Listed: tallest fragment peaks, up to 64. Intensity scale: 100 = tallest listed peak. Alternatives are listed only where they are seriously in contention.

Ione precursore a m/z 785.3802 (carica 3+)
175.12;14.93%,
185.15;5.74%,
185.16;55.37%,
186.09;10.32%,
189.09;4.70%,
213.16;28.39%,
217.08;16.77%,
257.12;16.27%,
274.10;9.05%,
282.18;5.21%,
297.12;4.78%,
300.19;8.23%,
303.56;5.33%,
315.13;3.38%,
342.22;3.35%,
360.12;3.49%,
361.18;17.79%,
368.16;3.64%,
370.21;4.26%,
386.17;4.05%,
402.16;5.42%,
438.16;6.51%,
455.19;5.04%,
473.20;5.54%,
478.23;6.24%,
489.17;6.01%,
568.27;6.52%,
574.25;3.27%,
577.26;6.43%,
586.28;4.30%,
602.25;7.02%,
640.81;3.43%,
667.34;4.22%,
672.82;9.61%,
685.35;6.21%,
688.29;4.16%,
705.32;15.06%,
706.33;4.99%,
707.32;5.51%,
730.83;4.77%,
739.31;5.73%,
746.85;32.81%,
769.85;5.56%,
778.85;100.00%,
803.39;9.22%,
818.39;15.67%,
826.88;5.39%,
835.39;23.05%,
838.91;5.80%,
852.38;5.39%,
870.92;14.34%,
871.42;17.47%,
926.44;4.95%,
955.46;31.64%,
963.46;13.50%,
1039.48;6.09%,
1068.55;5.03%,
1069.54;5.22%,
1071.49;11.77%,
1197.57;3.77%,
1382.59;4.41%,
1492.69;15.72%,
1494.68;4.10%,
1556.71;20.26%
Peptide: LVSEGQALPDM[Oxidation]EIHLQTDADR
ID confidence: 0.99
Modifications: oxidation on M11; Formula: C98H160N28O37S; Calculated monoisotopic mass: 2353.1220 Da; Bond coverage: 15 of 20; Neutral mass: 2353.119 Da; Residues whose order the peaks leave open: L1-V2, G5-Q6, P9-D10, T17-D18, A19-D20
Ion assignments:
mz,ion
778.85,y13²⁺
185.16,a2
746.85,y13-CH4SO²⁺
955.46,y8
213.16,b2
835.39,y14²⁺
1556.71,y13
361.18,y3
871.42,y15²⁺ iso1
217.08,int(SE)
257.12,int(GQA)
1492.69,y13-CH4SO
818.39,y7
705.32,y6
175.12,y1
870.92,y15²⁺
963.46,y17²⁺
1071.49,y19²⁺
186.09,int(GQ)
672.82,y11²⁺
803.39,y14-CH4SO²⁺
274.10,int(SEG)
300.19,b3
602.25,int(PDM[Oxidation]EI)
577.26,y5
478.23,y8²⁺
685.35,b7
489.17,int(PDM[Oxidation]E)
838.91,y15-CH4SO²⁺
769.85,y13-H2O²⁺
402.16,int(SEGQ)
826.88,y14-NH3²⁺
282.18,b3-H2O
1068.55,y9
926.44,y16-NH3²⁺
189.09,int(SE-CO)
370.21,int(GQAL)
667.34,b7-H2O
688.29,y6-NH3
386.17,int(EGQA)
1197.57,y10
360.12,int(PDM[Oxidation])
640.81,y11-CH4SO²⁺

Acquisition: The sample analysed here came from Bos taurus. Sample conditions: strain: German Holstein; material: kidney cortex and medulla; medium: total mixed ration, 15% crude protein. The protease here was trypsin. The instrument in this experiment was Q Exactive HF.